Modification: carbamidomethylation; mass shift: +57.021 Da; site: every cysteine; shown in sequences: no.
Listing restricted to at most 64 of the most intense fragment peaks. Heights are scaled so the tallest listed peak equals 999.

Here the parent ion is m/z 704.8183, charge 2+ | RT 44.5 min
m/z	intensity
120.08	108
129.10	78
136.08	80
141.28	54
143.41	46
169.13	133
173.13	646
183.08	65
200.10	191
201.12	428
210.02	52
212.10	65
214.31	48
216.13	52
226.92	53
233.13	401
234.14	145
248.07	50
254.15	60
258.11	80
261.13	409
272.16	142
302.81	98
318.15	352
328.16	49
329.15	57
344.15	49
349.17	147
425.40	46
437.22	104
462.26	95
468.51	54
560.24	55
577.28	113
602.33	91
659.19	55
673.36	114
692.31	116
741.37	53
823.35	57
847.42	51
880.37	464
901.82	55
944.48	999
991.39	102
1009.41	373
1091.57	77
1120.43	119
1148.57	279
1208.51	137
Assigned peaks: 234.14 -> y2 +SK, 349.17 -> y3 +D, 462.26 -> y4 +L, 577.28 -> y5 +D, 692.31 -> y6 +D, 823.35 -> y7 +M, 880.37 -> y8 +G, 1009.41 -> y9 +E, 1208.51 -> y11 +AQ, 201.12 -> b2 +SL, 272.16 -> b3 +A, 129.10 -> y1-H2O, 216.13 -> y2-H2O, 1120.43 -> y10-NH3, 560.24 -> y10-H2O^2, 254.15 -> b3-H2O, 173.13 -> a2, 200.10 -> internal AQ, 258.11 -> internal QE, 329.15 -> internal AQE
Sequences that fit:
1. SLAQEGMDDLDSK (99%)
Molecular formula: C56H93N15O25S; Theoretical neutral mass: 1407.6188 Da; Mass error: +2.3 ppm; Bond coverage: 10 of 12; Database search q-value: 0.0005; Stretches of unproven order: S1-L2, S12-K13

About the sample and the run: Peptides were produced with trypsin as the protease.